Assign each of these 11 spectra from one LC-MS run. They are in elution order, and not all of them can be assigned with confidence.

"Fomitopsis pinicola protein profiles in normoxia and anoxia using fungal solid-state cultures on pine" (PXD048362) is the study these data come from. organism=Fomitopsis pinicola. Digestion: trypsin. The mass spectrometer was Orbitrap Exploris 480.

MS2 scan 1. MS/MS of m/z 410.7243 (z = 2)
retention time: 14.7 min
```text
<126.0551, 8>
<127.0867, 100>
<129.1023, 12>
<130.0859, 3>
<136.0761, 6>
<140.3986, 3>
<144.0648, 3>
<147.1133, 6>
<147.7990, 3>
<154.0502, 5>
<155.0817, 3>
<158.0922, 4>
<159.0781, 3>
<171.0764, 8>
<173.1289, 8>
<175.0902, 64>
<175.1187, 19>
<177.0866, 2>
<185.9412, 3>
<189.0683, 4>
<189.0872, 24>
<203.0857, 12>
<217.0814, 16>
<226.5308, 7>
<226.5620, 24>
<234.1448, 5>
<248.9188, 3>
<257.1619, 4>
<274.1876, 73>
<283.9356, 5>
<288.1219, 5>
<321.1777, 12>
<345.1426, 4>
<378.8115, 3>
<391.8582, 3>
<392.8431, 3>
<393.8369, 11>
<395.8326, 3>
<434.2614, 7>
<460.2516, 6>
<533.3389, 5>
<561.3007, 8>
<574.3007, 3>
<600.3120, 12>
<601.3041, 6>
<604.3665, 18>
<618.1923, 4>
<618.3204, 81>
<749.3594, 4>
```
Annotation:
y1 +K: 147.1133
y2 +S: 234.1448
y3 +S: 321.1777
y4 +L: 434.2614
y6 +AV: 604.3665
b2 +SE: 217.0814
b3 +A: 288.1219
y1-H2O: 129.1023
y1-NH3: 130.0859
a2: 189.0872
Best candidate: SEAVLSSK
Assignment confidence: 0.99
Bond coverage: 6 of 7
Observed mass: 819.434 Da
Likely interfering peptide: AMGTADVR [z=2] - y1 175.1187, b2 203.0857, y2 274.1876, y4 460.2516, y5 561.3007, y6 618.3204, y7 749.3594

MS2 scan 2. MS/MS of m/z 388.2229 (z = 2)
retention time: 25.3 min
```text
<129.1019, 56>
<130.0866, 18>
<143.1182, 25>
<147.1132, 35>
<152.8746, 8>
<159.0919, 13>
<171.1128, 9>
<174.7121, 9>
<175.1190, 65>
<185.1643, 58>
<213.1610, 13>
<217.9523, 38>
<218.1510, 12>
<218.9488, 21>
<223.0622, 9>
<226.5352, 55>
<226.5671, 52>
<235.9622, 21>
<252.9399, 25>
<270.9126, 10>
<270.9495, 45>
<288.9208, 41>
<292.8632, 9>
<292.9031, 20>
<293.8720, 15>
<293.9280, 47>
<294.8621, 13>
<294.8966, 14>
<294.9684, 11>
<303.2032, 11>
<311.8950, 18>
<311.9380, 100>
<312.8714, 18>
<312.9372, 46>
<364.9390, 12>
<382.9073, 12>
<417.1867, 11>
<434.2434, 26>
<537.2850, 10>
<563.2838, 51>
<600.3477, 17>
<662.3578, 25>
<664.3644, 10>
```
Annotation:
y1 +K: 147.1132
y3 +GV: 303.2032
y4 +M: 434.2434
y5 +E: 563.2838
y6 +V: 662.3578
b2 +LV: 213.1610
y1-H2O: 129.1019
y1-NH3: 130.0866
a2: 185.1643
Best candidate: LVEMGVK
Assignment confidence: 0.99
Bond coverage: 5 of 6
Observed mass: 774.431 Da

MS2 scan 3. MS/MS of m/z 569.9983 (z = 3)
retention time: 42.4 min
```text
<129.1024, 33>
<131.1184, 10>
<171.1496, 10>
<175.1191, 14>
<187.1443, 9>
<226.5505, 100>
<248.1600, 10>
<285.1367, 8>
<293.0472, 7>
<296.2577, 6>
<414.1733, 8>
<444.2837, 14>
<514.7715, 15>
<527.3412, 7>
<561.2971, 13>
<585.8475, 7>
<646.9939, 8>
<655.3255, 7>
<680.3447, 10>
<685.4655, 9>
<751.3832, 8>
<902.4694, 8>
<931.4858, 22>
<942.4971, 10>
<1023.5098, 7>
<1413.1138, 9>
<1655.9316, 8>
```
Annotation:
y2 +TK: 248.1600
y4 +PV: 444.2837
y6 +KI: 685.4655
y10²⁺: 527.3412
b5: 655.3255
y1-H2O: 129.1024
Best candidate: LQHFEPTAVKIPVTK
Assignment confidence: 0.90
Bond coverage: 4 of 14
Observed mass: 1706.973 Da

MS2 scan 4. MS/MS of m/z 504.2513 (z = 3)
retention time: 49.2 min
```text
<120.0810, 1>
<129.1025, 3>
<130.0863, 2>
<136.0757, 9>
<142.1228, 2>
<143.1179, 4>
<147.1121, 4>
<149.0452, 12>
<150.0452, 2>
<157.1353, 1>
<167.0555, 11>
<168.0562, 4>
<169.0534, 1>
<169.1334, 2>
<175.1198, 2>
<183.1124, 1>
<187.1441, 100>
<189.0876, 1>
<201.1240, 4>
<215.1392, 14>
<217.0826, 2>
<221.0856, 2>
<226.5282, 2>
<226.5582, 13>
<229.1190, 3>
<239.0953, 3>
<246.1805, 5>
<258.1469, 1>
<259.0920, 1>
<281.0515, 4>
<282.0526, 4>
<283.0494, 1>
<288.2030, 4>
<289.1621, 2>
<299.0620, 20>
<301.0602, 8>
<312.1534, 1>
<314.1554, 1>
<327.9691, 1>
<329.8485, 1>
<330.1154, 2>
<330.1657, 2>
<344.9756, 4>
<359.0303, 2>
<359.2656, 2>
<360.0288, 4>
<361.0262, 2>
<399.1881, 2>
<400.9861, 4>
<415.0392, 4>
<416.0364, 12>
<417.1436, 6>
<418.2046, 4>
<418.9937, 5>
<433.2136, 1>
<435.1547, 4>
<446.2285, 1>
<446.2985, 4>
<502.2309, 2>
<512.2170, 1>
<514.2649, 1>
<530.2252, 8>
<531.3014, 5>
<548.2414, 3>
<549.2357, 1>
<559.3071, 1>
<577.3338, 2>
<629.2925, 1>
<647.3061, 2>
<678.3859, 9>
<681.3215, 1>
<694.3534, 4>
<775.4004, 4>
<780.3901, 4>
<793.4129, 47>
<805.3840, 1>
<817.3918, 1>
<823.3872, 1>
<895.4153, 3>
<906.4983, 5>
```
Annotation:
y1 +R: 175.1198
y2 +N: 289.1621
y3 +E: 418.2046
y5 +YL: 694.3534
y6 +E: 823.3872
b2 +KE: 258.1469
b4 +TS: 446.2285
b5 +L: 559.3071
b7 +EE: 817.3918
y4-NH3: 514.2649
y6-H2O: 805.3840
imm. Y: 136.0757
Best candidate: KETSLEEYLENR
Assignment confidence: 0.90
Bond coverage: 8 of 11
Observed mass: 1509.732 Da
Likely interfering peptide: TLDTMSLVK [z=2] - y1 147.1121, b2 215.1392, y2 246.1805, b3 330.1657, y3 359.2656, y4 446.2985, y5 577.3338, y6 678.3859, y7 793.4129, y8 906.4983

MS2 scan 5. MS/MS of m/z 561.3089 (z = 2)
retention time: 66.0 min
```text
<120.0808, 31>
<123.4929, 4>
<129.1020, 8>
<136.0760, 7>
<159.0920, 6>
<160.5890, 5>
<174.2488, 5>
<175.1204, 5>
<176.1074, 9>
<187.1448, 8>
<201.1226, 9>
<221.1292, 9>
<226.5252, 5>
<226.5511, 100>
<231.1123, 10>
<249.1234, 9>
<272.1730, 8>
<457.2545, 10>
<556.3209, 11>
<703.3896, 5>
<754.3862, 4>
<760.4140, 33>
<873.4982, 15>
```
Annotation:
y1 +R: 175.1204
y2 +P: 272.1730
y4 +AN: 457.2545
y5 +V: 556.3209
y6 +F: 703.3896
y7 +G: 760.4140
y8 +L: 873.4982
b2 +FT: 249.1234
b2-H2O: 231.1123
a2: 221.1292
imm. F: 120.0808
Best candidate: FTLGFVANPR
Assignment confidence: 0.99
Bond coverage: 7 of 9
Observed mass: 1120.603 Da

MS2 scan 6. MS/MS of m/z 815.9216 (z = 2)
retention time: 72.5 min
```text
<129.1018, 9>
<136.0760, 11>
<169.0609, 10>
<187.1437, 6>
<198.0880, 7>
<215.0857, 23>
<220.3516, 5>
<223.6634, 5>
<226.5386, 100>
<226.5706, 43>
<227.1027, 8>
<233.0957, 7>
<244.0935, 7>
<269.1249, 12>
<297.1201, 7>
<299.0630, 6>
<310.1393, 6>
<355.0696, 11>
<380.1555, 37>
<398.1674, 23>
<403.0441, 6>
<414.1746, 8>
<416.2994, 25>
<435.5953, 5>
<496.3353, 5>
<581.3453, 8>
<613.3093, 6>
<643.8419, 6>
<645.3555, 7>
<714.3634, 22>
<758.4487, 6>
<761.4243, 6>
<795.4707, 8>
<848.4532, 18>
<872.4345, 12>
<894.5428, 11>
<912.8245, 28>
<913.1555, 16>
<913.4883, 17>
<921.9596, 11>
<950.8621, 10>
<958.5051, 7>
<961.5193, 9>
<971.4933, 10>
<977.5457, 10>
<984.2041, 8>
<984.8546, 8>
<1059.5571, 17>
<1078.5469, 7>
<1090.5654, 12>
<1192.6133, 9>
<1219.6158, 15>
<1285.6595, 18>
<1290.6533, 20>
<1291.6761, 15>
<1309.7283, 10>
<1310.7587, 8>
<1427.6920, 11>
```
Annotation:
y5: 645.3555
y6 +L: 758.4487
y8 +AE: 958.5051
y9 +T: 1059.5571
y11 +PE: 1285.6595
b2 +MT: 233.0957
y1-H2O: 129.1018
b2-H2O: 215.0857
Best candidate: MTLPETAELLEQQK
Assignment confidence: 0.90
Bond coverage: 6 of 13
Observed mass: 1629.829 Da

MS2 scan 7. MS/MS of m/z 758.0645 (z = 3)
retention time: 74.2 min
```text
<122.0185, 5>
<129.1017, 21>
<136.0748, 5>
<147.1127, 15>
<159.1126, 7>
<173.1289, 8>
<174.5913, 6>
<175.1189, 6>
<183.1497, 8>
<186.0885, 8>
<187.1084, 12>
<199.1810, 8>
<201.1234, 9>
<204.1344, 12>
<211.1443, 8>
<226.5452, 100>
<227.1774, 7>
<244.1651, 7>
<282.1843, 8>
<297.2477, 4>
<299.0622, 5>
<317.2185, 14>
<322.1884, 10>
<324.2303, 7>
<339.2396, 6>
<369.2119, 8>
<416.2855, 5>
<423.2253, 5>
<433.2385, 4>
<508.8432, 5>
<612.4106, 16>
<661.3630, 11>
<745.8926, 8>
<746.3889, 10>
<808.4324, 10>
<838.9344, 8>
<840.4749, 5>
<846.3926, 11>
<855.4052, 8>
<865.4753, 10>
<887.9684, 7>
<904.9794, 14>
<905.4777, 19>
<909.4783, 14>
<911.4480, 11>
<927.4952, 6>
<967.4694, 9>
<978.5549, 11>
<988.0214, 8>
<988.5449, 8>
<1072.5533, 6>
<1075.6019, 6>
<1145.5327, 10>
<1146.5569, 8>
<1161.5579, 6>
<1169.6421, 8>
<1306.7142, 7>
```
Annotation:
y1 +R: 175.1189
y2 +F: 322.1884
y5 +PLE: 661.3630
y6 +F: 808.4324
y7 +T: 909.4783
y9 +DH: 1161.5579
y16²⁺: 967.4694
y18²⁺ +PL: 1072.5533
b3 +KPL: 339.2396
Best candidate: KPLLLSC[+57.0215]AEVDHTFPLEFR
Assignment confidence: 0.90
Bond coverage: 8 of 18
Observed mass: 2271.172 Da

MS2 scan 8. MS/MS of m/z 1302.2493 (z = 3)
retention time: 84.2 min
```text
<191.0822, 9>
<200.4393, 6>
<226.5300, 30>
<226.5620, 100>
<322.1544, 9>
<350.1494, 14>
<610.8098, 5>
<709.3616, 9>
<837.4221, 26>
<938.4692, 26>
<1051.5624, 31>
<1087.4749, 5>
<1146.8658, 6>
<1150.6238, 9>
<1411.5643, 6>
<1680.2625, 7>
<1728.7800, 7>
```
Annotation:
y7: 709.3616
y9 +GA: 837.4221
y10 +T: 938.4692
y11 +L: 1051.5624
y12 +V: 1150.6238
b2 +YW: 350.1494
a2: 322.1544
Best candidate: YWTPPGGFDKFSQSTFSC[+57.0215]C[+57.0215]NGDNTVLTGATGGTAFR
Assignment confidence: 0.60
Observed mass: 3903.726 Da

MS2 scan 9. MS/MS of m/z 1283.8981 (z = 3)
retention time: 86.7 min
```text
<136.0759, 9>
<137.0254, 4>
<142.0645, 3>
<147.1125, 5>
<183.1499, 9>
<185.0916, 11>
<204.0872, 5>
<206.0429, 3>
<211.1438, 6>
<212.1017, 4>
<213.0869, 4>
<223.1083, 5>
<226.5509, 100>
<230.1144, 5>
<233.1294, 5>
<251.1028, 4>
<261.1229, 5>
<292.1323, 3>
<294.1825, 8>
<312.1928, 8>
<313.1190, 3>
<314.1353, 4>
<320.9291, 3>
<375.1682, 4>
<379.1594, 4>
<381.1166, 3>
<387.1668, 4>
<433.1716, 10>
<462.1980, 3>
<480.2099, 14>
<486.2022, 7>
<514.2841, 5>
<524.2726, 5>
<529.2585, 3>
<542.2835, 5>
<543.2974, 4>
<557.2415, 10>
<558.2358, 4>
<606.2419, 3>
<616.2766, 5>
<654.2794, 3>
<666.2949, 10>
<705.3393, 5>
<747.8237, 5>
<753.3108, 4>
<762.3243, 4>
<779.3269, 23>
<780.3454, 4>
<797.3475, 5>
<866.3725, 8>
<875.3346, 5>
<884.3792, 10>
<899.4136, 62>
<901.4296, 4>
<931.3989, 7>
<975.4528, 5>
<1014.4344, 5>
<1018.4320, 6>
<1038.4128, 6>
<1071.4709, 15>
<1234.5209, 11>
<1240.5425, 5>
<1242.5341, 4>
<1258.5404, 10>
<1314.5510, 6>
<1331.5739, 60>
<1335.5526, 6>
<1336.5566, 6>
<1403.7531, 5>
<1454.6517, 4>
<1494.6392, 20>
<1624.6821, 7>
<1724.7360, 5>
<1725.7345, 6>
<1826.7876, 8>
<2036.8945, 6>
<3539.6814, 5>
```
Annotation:
y1 +K: 147.1125
y2 +F: 294.1825
y7: 899.4136
y8 +D: 1014.4344
y9 +G: 1071.4709
y10 +Y: 1234.5209
y11 +P: 1331.5739
y11²⁺: 666.2949
y12 +Y: 1494.6392
y12²⁺: 747.8237
y14 +TE: 1724.7360
b2 +SY: 251.1028
b3 +Q: 379.1594
b4 +T: 480.2099
b7 +PGY: 797.3475
b8 +S: 884.3792
b11 +PNY: 1258.5404
b13 +PV: 1454.6517
y11-NH3: 1314.5510
b4-H2O: 462.1980
b6-H2O: 616.2766
b7-H2O: 779.3269
b8-H2O: 866.3725
b11-H2O: 1240.5425
b15-H2O: 1725.7345
a2: 223.1083
int. PI-CO: 183.1499
int. SP: 185.0916
int. PI: 211.1438
int. PN: 212.1017
int. DP: 213.0869
int. QT: 230.1144
int. YP-CO: 233.1294
int. YP: 261.1229
int. PIT: 312.1928
int. PSE: 314.1353
int. PNY: 375.1682
int. PYGD: 433.1716
int. PVC[+57.0215]E: 486.2022
int. PITTE: 542.2835
int. PVC[+57.0215]EA: 557.2415
int. PSEEY: 606.2419
int. PSEEYF: 753.3108
imm. Y: 136.0759
Best candidate: SYQTPGYSPNYPVC[+57.0215]EAPITTEYPYGDPSEEYFK
Assignment confidence: 0.99
Bond coverage: 16 of 32
Observed mass: 3848.672 Da

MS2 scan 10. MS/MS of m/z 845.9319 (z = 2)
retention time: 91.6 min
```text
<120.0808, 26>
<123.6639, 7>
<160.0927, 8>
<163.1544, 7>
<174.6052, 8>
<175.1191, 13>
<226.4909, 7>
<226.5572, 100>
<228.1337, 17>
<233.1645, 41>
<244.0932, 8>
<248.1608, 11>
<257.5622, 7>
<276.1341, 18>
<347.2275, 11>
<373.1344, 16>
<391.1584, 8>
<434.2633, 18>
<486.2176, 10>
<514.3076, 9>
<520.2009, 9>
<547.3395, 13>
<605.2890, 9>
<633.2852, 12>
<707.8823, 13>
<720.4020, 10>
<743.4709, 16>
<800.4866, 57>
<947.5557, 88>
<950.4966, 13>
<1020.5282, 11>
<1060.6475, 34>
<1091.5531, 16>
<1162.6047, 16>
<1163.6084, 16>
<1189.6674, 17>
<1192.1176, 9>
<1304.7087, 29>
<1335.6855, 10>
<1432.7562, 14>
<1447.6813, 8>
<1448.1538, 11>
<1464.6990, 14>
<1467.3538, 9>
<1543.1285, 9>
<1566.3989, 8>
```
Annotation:
y1 +R: 175.1191
y6: 720.4020
y8 +NW: 1020.5282
y9 +A: 1091.5531
y10 +A: 1162.6047
b2 +VQ: 228.1337
imm. F: 120.0808
y10 M+1: 1163.6084
Best candidate: VQETAAANWFADVLR
Assignment confidence: 0.90
Bond coverage: 6 of 14
Observed mass: 1689.849 Da

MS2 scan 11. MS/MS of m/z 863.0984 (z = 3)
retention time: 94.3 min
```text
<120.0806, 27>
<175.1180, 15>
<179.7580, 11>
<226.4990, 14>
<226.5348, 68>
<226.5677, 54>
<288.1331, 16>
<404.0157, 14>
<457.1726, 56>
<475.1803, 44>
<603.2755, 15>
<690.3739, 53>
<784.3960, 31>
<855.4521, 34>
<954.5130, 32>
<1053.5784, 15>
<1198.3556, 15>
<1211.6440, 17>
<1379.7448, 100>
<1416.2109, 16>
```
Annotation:
y1 +R: 175.1180
y8: 784.3960
y9 +A: 855.4521
y10 +V: 954.5130
y11 +V: 1053.5784
y13 +GT: 1211.6440
y15 +PA: 1379.7448
y15²⁺: 690.3739
b4: 475.1803
b4-H2O: 457.1726
imm. F: 120.0806
Best candidate: [-17.0265]-QDFTLSDGTFIPAGTVVAGAATATHR
Assignment confidence: 0.90
Bond coverage: 8 of 25
Observed mass: 2586.273 Da